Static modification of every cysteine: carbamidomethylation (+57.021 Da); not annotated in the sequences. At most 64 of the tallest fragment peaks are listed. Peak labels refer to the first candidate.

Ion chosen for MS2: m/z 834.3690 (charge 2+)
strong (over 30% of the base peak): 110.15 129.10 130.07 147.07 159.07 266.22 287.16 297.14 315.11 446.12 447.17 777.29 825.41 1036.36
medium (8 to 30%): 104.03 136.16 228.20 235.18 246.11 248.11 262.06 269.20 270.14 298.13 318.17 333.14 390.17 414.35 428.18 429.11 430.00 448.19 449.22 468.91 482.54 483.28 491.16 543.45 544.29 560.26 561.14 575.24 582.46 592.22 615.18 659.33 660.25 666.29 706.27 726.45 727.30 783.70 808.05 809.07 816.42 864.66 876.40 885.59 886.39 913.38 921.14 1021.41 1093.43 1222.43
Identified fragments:
104.03 → imm. M
129.10 → y(1)-H2O+
147.07 → y(1)+
159.07 → imm. W
287.16 → a(2)+
297.14 → b(2)-H2O+
315.11 → b(2)+
390.17 → y(3)+
428.18 → b(3)-H2O+
429.11 → b(3)-NH3+
446.12 → b(3)+
491.16 → y(4)+
575.24 → y(5)-NH3+
592.22 → y(5)+
615.18 → b(4)-NH3+
706.27 → y(6)+
777.29 → y(7)+
825.41 → prec-H2O++
876.40 → y(8)+
1036.36 → y(9)+
1222.43 → y(10)+
Sequences that fit:
* QWMWCVANTTNEK (confident)
Modifications: only the fixed ones
Precursor error: +0.1 ppm
Matched intensity: 43%
Backbone bonds with an ion: 10 of 12
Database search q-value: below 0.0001
Order taken from the database: Q1-W2, N11-E12

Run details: Organism(s): Salmonella phage SPN3US. Recorded for this sample: material: cells; medium: M9CA medium with glucose. The protease used was trypsin. The mass spectrometer used for acquisition was Orbitrap Fusion Lumos. Fragment tolerance: 0.5 m/z.